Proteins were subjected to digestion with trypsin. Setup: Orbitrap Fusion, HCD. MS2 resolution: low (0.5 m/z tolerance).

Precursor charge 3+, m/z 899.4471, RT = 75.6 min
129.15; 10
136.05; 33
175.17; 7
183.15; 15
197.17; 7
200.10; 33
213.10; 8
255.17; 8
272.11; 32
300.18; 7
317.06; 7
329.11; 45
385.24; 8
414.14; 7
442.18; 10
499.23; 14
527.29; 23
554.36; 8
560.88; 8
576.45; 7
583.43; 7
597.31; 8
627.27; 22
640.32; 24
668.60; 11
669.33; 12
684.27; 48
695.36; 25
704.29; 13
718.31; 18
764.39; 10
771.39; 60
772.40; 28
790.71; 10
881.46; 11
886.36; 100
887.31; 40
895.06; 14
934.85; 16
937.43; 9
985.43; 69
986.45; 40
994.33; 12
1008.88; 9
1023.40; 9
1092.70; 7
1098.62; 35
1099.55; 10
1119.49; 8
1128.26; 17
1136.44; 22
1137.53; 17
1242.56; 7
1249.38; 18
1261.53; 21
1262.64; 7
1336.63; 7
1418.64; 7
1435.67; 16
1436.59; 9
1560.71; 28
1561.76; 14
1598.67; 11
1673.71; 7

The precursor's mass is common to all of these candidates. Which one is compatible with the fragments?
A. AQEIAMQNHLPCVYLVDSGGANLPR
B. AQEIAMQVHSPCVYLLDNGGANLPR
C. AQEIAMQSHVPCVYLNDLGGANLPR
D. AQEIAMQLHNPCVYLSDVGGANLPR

Best fit: A
Matches among the b and y ions: 26 for A, 16 for B, 15 for C and 24 for D.

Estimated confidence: almost certain, 99%
Peak identities:
m/z 136.05: imm Y
m/z 175.17: y_1
m/z 200.10: b_2
m/z 255.17: y_2-NH3
m/z 272.11: y_2
m/z 329.11: b_3
m/z 385.24: y_3
m/z 414.14: a_4
m/z 442.18: b_4
m/z 499.23: y_4
m/z 627.27: y_6
m/z 668.60: b_12²⁺
m/z 684.27: y_7
m/z 718.31: b_13²⁺
m/z 771.39: y_8
m/z 886.36: y_9 or b_8
m/z 985.43: y_10
m/z 986.45: y_10 isotope
m/z 1023.40: b_9
m/z 1092.70: y_20²⁺
m/z 1098.62: y_11
m/z 1128.26: y_21²⁺
m/z 1136.44: b_10
m/z 1137.53: b_10 isotope
m/z 1249.38: y_23²⁺
m/z 1261.53: y_12 or b_24²⁺
m/z 1336.63: b_12
m/z 1418.64: b_13-NH3
m/z 1435.67: b_13
m/z 1436.59: b_13 isotope
m/z 1560.71: y_15
m/z 1561.76: y_15 isotope
m/z 1598.67: b_14
m/z 1673.71: y_16